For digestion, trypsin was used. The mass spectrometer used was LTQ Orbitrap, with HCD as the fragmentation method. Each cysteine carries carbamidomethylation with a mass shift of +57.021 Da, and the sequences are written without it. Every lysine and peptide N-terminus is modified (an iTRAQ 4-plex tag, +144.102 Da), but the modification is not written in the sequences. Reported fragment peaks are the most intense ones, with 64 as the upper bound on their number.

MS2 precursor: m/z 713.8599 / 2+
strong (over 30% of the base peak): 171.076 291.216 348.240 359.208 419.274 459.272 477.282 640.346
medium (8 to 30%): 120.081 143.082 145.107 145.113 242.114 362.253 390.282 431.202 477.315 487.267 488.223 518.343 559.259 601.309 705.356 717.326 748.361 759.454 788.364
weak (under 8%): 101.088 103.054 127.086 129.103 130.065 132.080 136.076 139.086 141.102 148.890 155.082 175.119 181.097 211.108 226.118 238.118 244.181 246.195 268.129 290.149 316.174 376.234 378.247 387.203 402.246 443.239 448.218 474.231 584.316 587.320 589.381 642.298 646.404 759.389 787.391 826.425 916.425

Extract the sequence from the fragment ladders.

Precursor (2+) at m/z 713.8599: neutral mass 1425.705 Da.

y series, C-terminal end first, starting from the mass of water plus a proton (19.018):
y1 291.216: +272.198 = K(+144.10)
y2 348.240: +57.024 = G
y3 477.282: +129.042 = E
y4 640.346: +163.064 = Y
y5 826.425: +186.079 = W
Mass difference, last y ion to MH+: 600.29 = an unread stretch

b ladder as read from the N-terminus, with a proton (1.007) as the base:
b1 244.181: +243.174 = V with the terminal +144.10
b2 359.208: +115.027 = D
b3 487.267: +128.059 = Q
b4 601.309: +114.042 = N
b5 787.391: +186.082 = W

The matching sequence is VDQNWYEGK, which has a calculated mass of 1425.713 Da.

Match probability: 0.99
Ions assigned:
136.076  Imm-Y
244.181  b1
291.216  y1
348.240  y2
359.208  b2
459.272  a3
477.282  y3
487.267  b3
601.309  b4
640.346  y4
705.356  parent-NH3 2+
787.391  b5
826.425  y5